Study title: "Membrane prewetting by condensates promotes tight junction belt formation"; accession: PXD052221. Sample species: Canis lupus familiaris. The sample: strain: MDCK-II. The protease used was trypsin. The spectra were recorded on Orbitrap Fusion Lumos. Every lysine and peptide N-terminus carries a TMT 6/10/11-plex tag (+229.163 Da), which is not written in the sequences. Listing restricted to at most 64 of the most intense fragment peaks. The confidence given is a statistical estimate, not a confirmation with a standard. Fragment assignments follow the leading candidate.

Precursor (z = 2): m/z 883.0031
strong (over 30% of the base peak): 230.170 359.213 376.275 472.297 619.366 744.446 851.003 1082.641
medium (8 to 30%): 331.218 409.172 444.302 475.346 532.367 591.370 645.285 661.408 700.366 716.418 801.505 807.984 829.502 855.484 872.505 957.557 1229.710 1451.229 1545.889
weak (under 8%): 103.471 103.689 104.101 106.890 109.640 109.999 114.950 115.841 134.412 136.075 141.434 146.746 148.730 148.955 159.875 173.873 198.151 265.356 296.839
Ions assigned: y1 +K 376.275 | y2 +V 475.346 | y3 +G 532.367 | y4 +E 661.408 | b1 +E 359.213 | b2 +L 472.297 | b3 +F 619.366 | b4 +P 716.418 | b5 +I 829.502 | b6 +Q 957.557 | y5-CH4SO 744.446 | y6-CH4SO 872.505 | y8-CH4SO 1082.641 | y9-CH4SO 1229.710 | a1 331.218 | a2 444.302 | a3 591.370 | a5 801.505 | precursor-CH4SO++ 851.003 | whole tag 230.170
Suggested sequence: ELFPIQM[+15.9949]EGVK (prob. 0.99)
PTMs: oxidation on M7 | Monoisotopic mass: 1763.9897 Da | Error: +1.1 ppm | Source protein: Translocase of outer mitochondrial membrane 40 (TOMM40, A0A8C0RAS4) | Species: Canis lupus | Measured neutral mass: 1763.992 Da